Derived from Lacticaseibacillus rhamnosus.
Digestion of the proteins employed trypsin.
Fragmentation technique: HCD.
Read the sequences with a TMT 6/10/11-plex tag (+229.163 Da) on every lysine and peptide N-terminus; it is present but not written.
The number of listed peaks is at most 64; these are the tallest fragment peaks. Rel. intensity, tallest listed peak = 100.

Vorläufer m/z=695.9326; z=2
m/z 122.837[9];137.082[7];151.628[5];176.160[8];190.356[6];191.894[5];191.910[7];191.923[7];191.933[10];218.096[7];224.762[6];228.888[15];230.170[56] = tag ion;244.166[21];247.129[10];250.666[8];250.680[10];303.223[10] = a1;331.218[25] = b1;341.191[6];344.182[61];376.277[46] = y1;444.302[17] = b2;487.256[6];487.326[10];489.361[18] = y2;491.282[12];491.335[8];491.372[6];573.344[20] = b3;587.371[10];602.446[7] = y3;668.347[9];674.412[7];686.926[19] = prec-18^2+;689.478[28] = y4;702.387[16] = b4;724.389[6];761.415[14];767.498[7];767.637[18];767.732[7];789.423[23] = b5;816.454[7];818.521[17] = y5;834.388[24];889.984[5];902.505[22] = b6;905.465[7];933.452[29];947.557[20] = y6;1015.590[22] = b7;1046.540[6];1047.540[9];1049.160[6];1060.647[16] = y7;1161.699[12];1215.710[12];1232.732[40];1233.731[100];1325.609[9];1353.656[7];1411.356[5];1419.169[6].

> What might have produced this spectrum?
TLEESLLK, probability 0.99

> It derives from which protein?
Carbamoyl phosphate synthase large chain (carB, A0A5P5ZBW6), residues 388 to 395.

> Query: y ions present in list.
y1, y2, y3, y4, y5, y6 and y7.

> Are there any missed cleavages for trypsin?
There are none.